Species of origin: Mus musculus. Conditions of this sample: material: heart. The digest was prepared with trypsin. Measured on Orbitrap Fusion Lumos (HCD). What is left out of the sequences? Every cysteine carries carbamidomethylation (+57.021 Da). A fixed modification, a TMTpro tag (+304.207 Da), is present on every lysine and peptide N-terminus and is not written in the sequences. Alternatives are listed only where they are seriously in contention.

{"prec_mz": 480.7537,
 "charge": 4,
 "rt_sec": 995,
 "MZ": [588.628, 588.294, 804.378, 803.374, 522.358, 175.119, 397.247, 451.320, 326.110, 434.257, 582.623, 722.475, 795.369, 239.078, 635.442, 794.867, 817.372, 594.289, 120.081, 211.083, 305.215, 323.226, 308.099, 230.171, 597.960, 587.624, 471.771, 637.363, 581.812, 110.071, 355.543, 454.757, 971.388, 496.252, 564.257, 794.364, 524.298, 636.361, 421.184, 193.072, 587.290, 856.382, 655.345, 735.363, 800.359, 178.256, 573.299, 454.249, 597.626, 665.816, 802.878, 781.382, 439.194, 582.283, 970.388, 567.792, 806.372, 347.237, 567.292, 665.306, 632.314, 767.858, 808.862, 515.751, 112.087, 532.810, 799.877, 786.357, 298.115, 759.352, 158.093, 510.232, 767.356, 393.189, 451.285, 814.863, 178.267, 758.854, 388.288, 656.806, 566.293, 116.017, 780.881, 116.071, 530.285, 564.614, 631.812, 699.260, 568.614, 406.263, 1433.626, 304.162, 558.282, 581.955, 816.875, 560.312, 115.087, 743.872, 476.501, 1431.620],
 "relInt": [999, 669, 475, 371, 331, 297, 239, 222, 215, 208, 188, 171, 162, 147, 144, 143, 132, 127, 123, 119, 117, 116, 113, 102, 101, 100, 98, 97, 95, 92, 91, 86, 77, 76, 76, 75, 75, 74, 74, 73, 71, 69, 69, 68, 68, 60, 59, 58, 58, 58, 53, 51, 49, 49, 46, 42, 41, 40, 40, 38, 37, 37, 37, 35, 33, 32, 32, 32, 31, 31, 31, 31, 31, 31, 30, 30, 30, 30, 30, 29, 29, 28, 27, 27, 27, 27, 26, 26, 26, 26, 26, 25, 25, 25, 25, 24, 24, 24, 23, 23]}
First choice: ECFDRDGKER - 99%
PTMs: only the fixed ones
Precursor mass error: +2.1 ppm
Explained intensity: 21%
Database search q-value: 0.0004
Protein match: Major vault protein (Mvp, Q9EQK5)
Neutral mass: 1918.986 Da
Fragment matches: 175.12 y1 | 304.16 y2 | 397.25 y4 2+ | 454.76 y5 2+ | 532.81 y6 2+ | 355.54 y6 3+ | 743.87 y9 2+ | 496.25 y9 3+ | 434.26 b1 | 594.29 b2 | 856.38 b4 | 564.26 b6 2+ | 158.09 y1-NH3 | 524.30 y6-NH3 2+ | 581.81 y7-NH3 2+ | 655.35 y8-NH3 2+ | 735.36 y9-NH3 2+ | 406.26 a1 | 566.29 a2 | 476.50 prec-NH3 4+ | 112.09 imm R-NH3 | 120.08 imm F | 305.22 tag ion